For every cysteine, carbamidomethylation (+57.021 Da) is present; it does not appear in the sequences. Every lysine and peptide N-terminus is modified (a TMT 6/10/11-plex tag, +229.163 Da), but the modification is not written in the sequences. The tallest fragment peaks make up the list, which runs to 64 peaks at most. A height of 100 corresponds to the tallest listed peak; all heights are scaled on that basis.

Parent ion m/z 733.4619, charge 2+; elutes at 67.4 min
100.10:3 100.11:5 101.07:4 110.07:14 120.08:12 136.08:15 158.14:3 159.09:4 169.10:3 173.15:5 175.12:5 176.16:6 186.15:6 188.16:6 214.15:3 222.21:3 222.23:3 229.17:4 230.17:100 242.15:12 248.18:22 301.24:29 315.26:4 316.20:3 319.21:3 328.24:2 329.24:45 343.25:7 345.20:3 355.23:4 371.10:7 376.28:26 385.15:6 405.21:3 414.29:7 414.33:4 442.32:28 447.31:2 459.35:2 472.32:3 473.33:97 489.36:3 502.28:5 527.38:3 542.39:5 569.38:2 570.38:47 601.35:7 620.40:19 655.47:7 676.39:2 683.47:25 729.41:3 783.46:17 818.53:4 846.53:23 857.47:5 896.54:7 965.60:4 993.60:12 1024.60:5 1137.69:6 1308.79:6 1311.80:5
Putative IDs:
1) VIQIYFPK | 99%
PTMs: only the fixed ones
Elemental formula: C67[13C]8H118N12[15N]2O15
Error: -1.2 ppm
Bond coverage: 7 of 7
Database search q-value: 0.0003
Protein match: Small ribosomal subunit protein mS22 (Mrps22, Q9CXW2)
Protein positions: 191-198
Peak identities: 101.07 = imm(Q), 120.08 = imm(F), 136.08 = imm(Y), 214.15 = internal IQ-CO, 230.17 = tag ion, 242.15 = internal IQ, 301.24 = a1, 329.24 = b1, 355.23 = internal IQI, 376.28 = y1, 405.21 = internal QIY, 414.33 = a2, 442.32 = b2, 473.33 = y2, 542.39 = a3, 570.38 = b3, 620.40 = y3, 655.47 = a4, 683.47 = b4, 783.46 = y4, 818.53 = a5, 846.53 = b5, 896.54 = y5, 965.60 = a6, 993.60 = b6, 1024.60 = y6, 1137.69 = y7

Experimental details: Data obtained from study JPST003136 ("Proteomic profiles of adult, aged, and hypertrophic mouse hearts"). Sampled organism(s): Mus musculus. The sample: strain: C57BL/6J; material: heart left ventricle. Proteins were cut into peptides with trypsin. Precursors were fragmented using HCD; instrument: Q Exactive.